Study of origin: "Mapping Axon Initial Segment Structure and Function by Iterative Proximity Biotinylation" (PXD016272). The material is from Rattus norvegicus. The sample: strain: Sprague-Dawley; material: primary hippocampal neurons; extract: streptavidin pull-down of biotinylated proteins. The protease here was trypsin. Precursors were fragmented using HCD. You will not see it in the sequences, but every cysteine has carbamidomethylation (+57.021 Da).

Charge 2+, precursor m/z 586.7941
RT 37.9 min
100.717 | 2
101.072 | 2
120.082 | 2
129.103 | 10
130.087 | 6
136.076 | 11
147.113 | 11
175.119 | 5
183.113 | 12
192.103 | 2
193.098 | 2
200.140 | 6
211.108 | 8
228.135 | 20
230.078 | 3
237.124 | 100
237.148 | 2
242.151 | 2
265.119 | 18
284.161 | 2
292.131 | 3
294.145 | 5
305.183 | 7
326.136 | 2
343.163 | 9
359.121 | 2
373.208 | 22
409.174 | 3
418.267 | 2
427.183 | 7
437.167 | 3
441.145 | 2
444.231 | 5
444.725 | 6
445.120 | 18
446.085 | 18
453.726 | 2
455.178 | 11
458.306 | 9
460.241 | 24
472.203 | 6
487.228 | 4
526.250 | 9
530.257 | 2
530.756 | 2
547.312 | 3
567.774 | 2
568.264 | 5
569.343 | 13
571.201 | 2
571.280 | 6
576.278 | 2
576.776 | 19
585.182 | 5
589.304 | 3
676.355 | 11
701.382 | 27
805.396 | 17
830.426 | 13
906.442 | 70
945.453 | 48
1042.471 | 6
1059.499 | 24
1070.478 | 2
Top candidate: LNDELQSPEK
Probability: 99%
Modified residues: none
Formula: C49H81N13O20
Monoisotopic mass: 1171.5721 Da
Precursor mass error: +1.3 ppm
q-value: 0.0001
From protein: Ankyrin 3 (Ank3, A0ABK0M8U1)
Position in protein: 2556-2565
Observed mass: 1171.574 Da
Order not fixed by the main ion series: L5-Q6, P8-E9
Labelled peaks: 101.072 -> imm Q, 129.103 -> y1-H2O, 130.087 -> y1-NH3, 147.113 -> y1, 200.140 -> a2, 211.108 -> b2-NH3, 228.135 -> b2, 326.136 -> b3-NH3, 343.163 -> b3, 359.121 -> int NDE, 373.208 -> y3, 455.178 -> b4-NH3, 460.241 -> y4, 472.203 -> b4, 530.257 -> y9 2+, 530.756 -> y9 2+ isotope, 568.264 -> b5-NH3, 701.382 -> y6, 830.426 -> y7, 945.453 -> y8, 1042.471 -> y9-NH3, 1059.499 -> y9